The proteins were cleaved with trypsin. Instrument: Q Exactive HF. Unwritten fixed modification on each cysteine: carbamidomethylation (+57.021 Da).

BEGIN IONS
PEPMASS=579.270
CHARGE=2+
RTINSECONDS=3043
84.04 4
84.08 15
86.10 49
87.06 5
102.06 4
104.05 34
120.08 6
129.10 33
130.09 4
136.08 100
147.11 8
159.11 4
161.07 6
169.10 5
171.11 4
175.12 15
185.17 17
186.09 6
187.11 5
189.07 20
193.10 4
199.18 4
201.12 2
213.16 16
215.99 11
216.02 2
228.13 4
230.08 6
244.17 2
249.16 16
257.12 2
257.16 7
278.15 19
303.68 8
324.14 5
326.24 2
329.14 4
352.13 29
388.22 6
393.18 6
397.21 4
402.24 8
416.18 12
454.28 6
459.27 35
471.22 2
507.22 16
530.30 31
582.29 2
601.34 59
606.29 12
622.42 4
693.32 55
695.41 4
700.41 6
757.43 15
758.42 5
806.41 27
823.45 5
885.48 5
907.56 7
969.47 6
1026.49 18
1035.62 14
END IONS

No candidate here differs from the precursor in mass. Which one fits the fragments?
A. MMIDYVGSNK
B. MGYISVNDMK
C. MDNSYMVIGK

B
Count of matched b and y ions: 2 for A, 11 for B and 2 for C.

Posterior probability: 99%
Peak annotations:
ion	m/z
imm. K-NH3	84.08
imm. L/I	86.10
imm. N	87.06
imm. M	104.05
y1-H2O	129.10
y1-NH3	130.09
imm. Y	136.08
y1	147.11
SV-CO internal	159.11
a2	161.07
SV-H2O internal	169.10
SV internal	187.11
b2	189.07
IS internal	201.12
ND internal	230.08
y2	278.15
a3	324.14
VND internal	329.14
b3	352.13
y3	393.18
SVND internal	416.18
y4	507.22
y5	606.29
y6	693.32
y7	806.41
y8	969.47
y9	1026.49
Looks chimeric with: VLLKPAVEGAGVAAGGAVR [z=3] - y1 175.12, b2 213.16, b3 326.24, y4 402.24, y5 459.27, y6 530.30, y7 601.34, y8 700.41, y9 757.43, b9 907.56, b11 1035.62